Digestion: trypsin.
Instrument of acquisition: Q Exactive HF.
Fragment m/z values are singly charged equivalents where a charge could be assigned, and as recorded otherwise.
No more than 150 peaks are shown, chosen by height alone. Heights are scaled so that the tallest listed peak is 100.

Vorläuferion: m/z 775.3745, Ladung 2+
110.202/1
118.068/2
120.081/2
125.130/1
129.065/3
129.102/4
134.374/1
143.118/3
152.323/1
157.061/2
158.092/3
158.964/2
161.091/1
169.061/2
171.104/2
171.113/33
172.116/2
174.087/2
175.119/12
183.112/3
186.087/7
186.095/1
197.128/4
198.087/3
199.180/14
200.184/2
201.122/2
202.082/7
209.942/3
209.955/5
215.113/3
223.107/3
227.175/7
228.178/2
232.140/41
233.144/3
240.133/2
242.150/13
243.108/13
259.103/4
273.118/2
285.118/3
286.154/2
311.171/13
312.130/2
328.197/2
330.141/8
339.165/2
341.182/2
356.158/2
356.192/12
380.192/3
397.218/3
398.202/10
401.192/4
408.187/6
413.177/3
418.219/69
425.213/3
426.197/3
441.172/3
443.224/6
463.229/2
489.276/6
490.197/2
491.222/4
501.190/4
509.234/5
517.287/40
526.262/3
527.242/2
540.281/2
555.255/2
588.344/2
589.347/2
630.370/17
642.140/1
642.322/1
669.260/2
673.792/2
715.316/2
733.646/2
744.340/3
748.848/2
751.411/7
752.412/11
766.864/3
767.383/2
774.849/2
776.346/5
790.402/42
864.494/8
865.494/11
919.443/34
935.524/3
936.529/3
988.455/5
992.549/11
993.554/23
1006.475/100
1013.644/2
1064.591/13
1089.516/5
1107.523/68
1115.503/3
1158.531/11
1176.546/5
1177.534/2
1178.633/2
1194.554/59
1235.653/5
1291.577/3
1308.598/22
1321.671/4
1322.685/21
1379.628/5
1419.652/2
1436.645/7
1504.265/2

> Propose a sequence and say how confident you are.
LGANSTSEC[Carbamidomethyl]IVWGR
Assignment confidence: firm, 99%

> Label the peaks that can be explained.
int(GA) 129.065
a2 143.118
y1-NH3 158.092
b2 171.113
b2 M+1 172.116
int(NS-CO) 174.087
y1 175.119
int(AN) 186.087
int(NS) 202.082
y2-NH3 215.113
y2 232.140
y2 M+1 233.144
b3 242.150
int(GAN) 243.108
int(ANS) 273.118
int(VW) 286.154
a4 328.197
int(GANS) 330.141
b4-NH3 339.165
b4 356.192
y3-NH3 401.192
y3 418.219
b5-H2O 425.213
b5-NH3 426.197
b5 443.224
int(SEC[Carbamidomethyl]I) 490.197
y4 517.287
b6-H2O 526.262
b6-NH3 527.242
y5 630.370
precursor-NH3^2 766.864
y6 790.402
y7 919.443
y8 1006.475
y9-H2O 1089.516
y9 1107.523
b11-NH3 1115.503
y10-H2O 1176.546
y10-NH3 1177.534
y10 1194.554
y11-NH3 1291.577
y11 1308.598
y12 1379.628
y13 1436.645